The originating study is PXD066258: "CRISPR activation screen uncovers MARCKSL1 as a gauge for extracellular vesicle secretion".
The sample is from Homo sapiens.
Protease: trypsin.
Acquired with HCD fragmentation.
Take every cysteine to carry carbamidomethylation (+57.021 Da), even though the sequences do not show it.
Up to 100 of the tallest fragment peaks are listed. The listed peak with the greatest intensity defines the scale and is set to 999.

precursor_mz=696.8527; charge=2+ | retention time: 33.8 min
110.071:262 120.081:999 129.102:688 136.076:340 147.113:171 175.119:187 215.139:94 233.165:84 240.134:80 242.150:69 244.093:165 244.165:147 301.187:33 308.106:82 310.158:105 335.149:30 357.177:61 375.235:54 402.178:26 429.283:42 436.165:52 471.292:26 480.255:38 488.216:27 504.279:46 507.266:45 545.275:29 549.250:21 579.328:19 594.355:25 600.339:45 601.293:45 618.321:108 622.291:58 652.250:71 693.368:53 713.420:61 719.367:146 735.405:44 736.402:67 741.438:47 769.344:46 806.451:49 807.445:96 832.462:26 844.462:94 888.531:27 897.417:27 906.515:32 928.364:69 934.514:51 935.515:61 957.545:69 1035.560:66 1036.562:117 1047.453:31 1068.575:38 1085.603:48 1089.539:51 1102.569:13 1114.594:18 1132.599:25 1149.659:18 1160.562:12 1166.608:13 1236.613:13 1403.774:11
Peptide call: FCQLMIENLPK
Estimated confidence: very high
PTMs: only the fixed ones | Elemental formula: C62H101N15O17S2 | Theoretical neutral mass: 1391.6941 Da | Precursor mass error: -2.4 ppm | Matched intensity: 45% | Bonds covered: 8 of 10 | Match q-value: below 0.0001 | Protein's organism: Homo sapiens | Order not shown by the fragments: F1-C2, N8-L9
Matched peaks: 147.113: y1, 244.165: y2, 471.292: y4, 600.339: y5, 713.420: y6, 844.462: y7, 957.545: y8, 1085.603: y9, 308.106: b2, 436.165: b3, 549.250: b4, 129.102: y1-H2O, 1068.575: y9-NH3, 357.177: int. IEN, 402.178: int. CQL, 488.216: int. MIEN, 120.081: imm. F